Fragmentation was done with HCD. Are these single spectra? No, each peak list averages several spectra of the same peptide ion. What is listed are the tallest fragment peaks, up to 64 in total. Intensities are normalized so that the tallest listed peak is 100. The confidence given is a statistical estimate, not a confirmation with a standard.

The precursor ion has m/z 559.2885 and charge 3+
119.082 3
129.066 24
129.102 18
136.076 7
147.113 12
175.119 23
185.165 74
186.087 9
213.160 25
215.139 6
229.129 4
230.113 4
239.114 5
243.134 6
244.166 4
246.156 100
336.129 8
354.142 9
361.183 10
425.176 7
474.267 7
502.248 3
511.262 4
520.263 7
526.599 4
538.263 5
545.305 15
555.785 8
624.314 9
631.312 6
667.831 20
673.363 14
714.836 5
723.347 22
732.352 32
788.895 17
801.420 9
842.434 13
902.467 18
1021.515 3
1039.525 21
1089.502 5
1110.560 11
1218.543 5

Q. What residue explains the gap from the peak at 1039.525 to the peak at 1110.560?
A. Subtraction gives 71.035, which matches the residue mass of alanine (A) (71.037).

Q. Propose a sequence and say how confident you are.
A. VLESHAHTQQAIDAR
Assignment confidence: confident
Could also be: none

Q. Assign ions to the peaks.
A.
175.12 y1
246.16 y2
361.18 y3
474.27 y4
545.31 y5
673.36 y6
801.42 y7
902.47 y8
1039.53 y9
520.26 y9++
1110.56 y10
555.79 y10++
624.31 y11++
667.83 y12++
732.35 y13++
788.90 y14++
213.16 b2
502.25 b9++
229.13 y2-NH3
1021.52 y9-H2O
511.26 y9-H2O++
723.35 y13-H2O++
185.17 a2
215.14 int LE-CO
230.11 int TQ
239.11 int HT
243.13 int LE
336.13 int ESH-H2O
354.14 int ESH
425.18 int ESHA

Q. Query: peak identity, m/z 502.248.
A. You are looking at b9++ at m/z 502.248, which corresponds to the first 9 residues (VLESHAHTQ), charge 2+.

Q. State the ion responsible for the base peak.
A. m/z 246.156 = y2; the last 2 residues (AR), charge 1+.

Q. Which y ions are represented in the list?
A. y1, y2, y3, y4, y5, y6, y7, y8, y9, y10, y11, y12, y13 and y14.